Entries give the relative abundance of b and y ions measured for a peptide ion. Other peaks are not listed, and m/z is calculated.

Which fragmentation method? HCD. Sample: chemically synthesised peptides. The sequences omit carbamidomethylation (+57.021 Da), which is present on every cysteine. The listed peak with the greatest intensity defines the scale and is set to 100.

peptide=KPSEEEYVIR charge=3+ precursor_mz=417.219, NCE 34
157.097, 2 [b3^2] / 175.119, 100 [y1] / 194.139, 1 [y3^2] / 226.155, 15 [b2]
275.671, 1 [y4^2] / 286.140, 1 [b5^2] / 288.203, 66 [y2] / 313.187, 3 [b3]
387.271, 61 [y3] / 442.230, 8 [b4] / 550.335, 37 [y4] / 561.277, 1 [y9^2]
571.272, 16 [b5] / 679.377, 5 [y5] / 700.315, 16 [b6] / 863.378, 5 [b7]

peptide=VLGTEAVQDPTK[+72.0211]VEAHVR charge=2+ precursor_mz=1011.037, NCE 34
175.119, 16 [y1] / 213.160, 8 [b2] / 270.181, 5 [b3] / 274.187, 5 [y2]
371.229, 4 [b4] / 411.246, 6 [y3] / 482.283, 11 [y4] / 500.271, 2 [b5]
554.809, 3 [y9^2] / 571.309, 10 [b6] / 611.326, 15 [y5] / 612.323, 5 [y10^2]
670.377, 4 [b7] / 710.394, 16 [y6] / 910.510, 5 [y7] / 1011.558, 4 [y8]
1108.611, 100 [y9] / 1223.638, 29 [y10] / 1351.696, 35 [y11] / 1450.765, 16 [y12]
1521.802, 13 [y13] / 1650.845, 3 [y14]

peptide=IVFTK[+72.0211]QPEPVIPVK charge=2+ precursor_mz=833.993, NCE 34
147.113, 21 [y1] / 213.160, 40 [b2] / 246.181, 4 [y2] / 343.234, 100 [y3]
360.228, 8 [b3] / 456.318, 11 [y4] / 461.276, 5 [b4] / 652.439, 41 [y6]
661.392, 6 [b5] / 777.451, 6 [y13^2] / 781.482, 3 [y7] / 789.451, 3 [b6]
878.535, 90 [y8] / 1006.593, 7 [y9] / 1112.599, 5 [b9] / 1206.709, 13 [y10]
1307.757, 13 [y11] / 1454.825, 12 [y12]

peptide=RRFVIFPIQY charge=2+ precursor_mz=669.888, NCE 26
182.081, 21 [y1] / 310.140, 18 [y2] / 410.253, 10 [b6^2] / 458.779, 10 [b7^2]
515.321, 37 [b8^2] / 520.277, 34 [y4] / 579.351, 100 [b9^2] / 667.345, 17 [y5]
672.430, 9 [b5] / 819.499, 23 [b6] / 1029.636, 19 [b8]